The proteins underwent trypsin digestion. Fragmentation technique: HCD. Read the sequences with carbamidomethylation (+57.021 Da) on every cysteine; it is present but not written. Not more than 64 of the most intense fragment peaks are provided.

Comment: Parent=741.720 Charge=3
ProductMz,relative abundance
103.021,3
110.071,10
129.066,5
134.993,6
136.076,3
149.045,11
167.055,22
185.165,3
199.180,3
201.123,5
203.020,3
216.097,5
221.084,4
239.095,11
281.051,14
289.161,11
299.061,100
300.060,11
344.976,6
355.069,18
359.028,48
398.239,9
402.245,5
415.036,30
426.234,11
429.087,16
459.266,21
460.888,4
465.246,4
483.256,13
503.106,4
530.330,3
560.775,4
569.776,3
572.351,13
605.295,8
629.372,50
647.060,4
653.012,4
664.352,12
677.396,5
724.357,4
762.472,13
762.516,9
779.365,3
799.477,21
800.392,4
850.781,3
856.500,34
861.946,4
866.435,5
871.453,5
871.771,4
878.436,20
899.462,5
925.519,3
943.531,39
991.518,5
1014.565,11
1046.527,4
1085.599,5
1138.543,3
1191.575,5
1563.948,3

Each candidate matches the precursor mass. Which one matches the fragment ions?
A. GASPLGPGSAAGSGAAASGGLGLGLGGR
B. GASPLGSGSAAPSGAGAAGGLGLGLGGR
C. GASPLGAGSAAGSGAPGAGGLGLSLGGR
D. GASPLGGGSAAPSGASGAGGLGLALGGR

GASPLGPGSAAGSGAAASGGLGLGLGGR, labeled A.

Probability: 0.99
Peak identities: 129.066 is b2 | 216.097 is b3 | 289.161 is y3 | 398.239 is a5 | 402.245 is y4 | 426.234 is b5 | 459.266 is y5 | 465.246 is b6-H2O | 483.256 is b6 | 572.351 is y6 | 629.372 is y7 | 724.357 is b9 | 799.477 is y9 | 856.500 is y10 | 861.946 is y22-H2O^2+ | 866.435 is b11 | 899.462 is y23^2+ | 925.519 is y11-H2O | 943.531 is y11 | 1014.565 is y12 | 1085.599 is y13 | 1138.543 is b15 | 1191.575 is b16-H2O